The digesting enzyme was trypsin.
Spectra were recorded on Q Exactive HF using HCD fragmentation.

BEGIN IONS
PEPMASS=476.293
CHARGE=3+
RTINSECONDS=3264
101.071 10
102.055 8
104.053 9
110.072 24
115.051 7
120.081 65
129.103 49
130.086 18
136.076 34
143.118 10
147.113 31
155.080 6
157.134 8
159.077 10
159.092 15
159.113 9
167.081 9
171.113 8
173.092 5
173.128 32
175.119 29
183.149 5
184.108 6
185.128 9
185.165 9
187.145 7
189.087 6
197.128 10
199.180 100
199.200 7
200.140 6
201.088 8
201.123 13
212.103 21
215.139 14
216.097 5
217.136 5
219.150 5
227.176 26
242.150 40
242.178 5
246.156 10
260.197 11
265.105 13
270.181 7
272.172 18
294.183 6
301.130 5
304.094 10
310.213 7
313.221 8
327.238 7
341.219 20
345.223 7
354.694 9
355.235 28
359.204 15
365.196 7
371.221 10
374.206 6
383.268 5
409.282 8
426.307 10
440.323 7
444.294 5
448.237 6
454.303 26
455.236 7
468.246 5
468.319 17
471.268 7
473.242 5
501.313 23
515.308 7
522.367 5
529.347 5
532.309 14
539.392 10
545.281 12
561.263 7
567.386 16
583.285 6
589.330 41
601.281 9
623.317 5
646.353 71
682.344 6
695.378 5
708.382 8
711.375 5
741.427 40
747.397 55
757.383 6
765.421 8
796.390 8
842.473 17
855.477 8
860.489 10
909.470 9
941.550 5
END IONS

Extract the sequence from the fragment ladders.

With m/z 476.293 and charge 3+, the precursor has a neutral mass of 1425.857 Da.

y series read C-terminus first; origin at water plus a proton (19.018):
y1 147.113: +128.095 = K
y2 260.197: +113.084 = L/I
y(n) 532.309: +272.112 = a stretch that the mass alone does not identify
y(n) 589.330: +57.021 = G
y(n) 646.353: +57.023 = G
y(n) 747.397: +101.044 = T
y(n) 860.489: +113.092 = L/I
Spacing between the final y ion and MH+: 566.38 = a stretch that the mass alone does not identify

b ladder, starting at 1.007 for a proton, read from the N-terminus:
b2 227.176: +226.169 = a gap consistent with L/I + L/I
b(n) 355.235: +128.059 = perhaps Q, or A + G (order unknown)
b(n) 468.319: +113.084 = L/I
b(n) 567.386: +99.067 = V

So far the sequence reads {226.169}{128.059}LVLTGG{272.112}LK, with masses in place of the unread parts. Mass does not tell L from I, so L stands for either.

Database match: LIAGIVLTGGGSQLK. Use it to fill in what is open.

LI weighs 226.168, for the gap of 226.169.
AG weighs 128.059, for the gap of 128.059.
GSQ weighs 272.112, for the gap of 272.112.
The whole peptide comes to 1425.856 Da, against 1425.857 measured.

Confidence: near certain
Ion assignments: 101.071 Q immonium, 129.103 y1-H2O, 130.086 y1-NH3, 147.113 y1, 199.180 a2, 216.097 int TGG, 227.176 b2, 242.150 int IAG, 260.197 y2, 270.181 int GIV, 327.238 a4, 341.219 int AGIV, 355.235 b4, 365.196 y8-H2O++, 374.206 y8++, 383.268 int GIVL, 440.323 a5, 468.319 b5, 532.309 y5, 539.392 a6, 567.386 b6, 589.330 y6, 646.353 y7, 747.397 y8, 842.473 y9-H2O, 860.489 y9, 941.550 y10-H2O